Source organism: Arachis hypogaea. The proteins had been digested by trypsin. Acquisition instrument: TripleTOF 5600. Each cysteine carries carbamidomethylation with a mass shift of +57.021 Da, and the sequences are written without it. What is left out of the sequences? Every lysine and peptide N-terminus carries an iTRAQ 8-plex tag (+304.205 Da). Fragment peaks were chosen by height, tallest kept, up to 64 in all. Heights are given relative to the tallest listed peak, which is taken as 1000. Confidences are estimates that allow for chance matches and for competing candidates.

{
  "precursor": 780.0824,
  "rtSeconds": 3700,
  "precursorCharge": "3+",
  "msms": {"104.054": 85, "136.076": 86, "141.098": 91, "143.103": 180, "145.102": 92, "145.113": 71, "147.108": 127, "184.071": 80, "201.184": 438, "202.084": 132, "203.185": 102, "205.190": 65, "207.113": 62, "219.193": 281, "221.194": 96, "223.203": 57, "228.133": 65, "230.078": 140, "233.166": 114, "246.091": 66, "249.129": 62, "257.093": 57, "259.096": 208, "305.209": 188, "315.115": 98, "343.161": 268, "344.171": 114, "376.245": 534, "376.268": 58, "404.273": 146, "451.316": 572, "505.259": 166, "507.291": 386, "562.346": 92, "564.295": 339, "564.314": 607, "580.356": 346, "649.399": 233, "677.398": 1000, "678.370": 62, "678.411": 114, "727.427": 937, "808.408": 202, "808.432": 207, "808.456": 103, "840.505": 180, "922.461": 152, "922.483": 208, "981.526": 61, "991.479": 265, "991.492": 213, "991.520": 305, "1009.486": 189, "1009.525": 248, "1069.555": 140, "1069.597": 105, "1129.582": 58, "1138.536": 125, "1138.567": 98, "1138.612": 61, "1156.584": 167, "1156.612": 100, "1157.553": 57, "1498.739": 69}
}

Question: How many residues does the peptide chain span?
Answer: Length: 15 residues.

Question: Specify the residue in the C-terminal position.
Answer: Lysine, symbol K.

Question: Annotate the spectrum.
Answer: 451.316 [y1+ +K] | 580.356 [y2+ +E] | 727.427 [y3+ +F] | 840.505 [y4+ +I] | 1069.597 [y6+ +ND] | 376.245 [b1+ +A] | 507.291 [b2+ +M] | 564.314 [b3+ +G] | 677.398 [b4+ +I] | 808.432 [b5+ +M] | 922.483 [b6+ +N] | 1009.525 [b7+ +S] | 1156.584 [b8+ +F] | 1498.739 [b11+ +IND] | 562.346 [y2-H2O+] | 991.492 [b7-H2O+] | 1138.567 [b8-H2O+] | 649.399 [a4+] | 184.071 [int. NS-H2O] | 202.084 [int. NS] | 228.133 [int. IN] | 230.078 [int. ND] | 246.091 [int. MN] | 343.161 [int. IND] | 104.054 [immonium M]

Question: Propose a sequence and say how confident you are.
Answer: AMGIMNSFINDIFEK
Match confidence: confident, 99%

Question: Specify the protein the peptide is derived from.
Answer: Histone H2B (Ahy_A01g003225, A0A445ESG0), residues 79 to 93; it is shared, with other genes numbering 6.

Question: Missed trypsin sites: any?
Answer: No missed cleavages.